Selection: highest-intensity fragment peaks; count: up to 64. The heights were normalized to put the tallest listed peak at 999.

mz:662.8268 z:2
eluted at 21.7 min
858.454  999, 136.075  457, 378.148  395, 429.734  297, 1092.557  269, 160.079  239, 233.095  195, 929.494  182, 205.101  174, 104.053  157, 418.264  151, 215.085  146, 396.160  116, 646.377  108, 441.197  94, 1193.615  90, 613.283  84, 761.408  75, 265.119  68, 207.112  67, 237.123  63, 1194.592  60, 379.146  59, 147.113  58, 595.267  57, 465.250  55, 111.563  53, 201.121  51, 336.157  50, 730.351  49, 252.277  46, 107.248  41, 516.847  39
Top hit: MTYAPDLDTAVK
Posterior probability: 99%
Runners-up: n/a
Modifications: none; Monoisotopic mass: 1323.6381 Da; Precursor error: +0.7 ppm; Share of listed intensity explained: 85%; Cleavages seen: 8 of 11; Species: Eubacterium maltosivorans; Neutral mass: 1323.639 Da
Fragment annotation: y1+ at 147.113 | y4+ at 418.264 | y6+ at 646.377 | y7+ at 761.408 | y8+ at 858.454 | y8++ at 429.734 | y9+ at 929.494 | y9++ at 465.250 | y10+ at 1092.557 | y11+ at 1193.615 | b2+ at 233.095 | b3+ at 396.160 | b2-H2O+ at 215.085 | b3-H2O+ at 378.148 | a2+ at 205.101 | int(TY-CO) at 237.123 | int(TY) at 265.119 | int(TYA) at 336.157 | int(PDLD) at 441.197 | int(PDLDTA) at 613.283 | Imm-M at 104.053 | Imm-Y at 136.075

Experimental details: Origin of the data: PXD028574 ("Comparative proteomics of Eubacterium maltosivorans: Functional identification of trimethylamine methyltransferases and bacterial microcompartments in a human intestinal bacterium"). The sample was obtained from Eubacterium maltosivorans. The sample: material: cells; medium: basal medium with 2.5 g/L peptone and 2.5 g/L yeast extract; treatment: carnitine; dose: 20 mM; time: late exponential phase. Digestion was done with trypsin. MS instrument: Orbitrap Exploris 480 | fragmentation: HCD.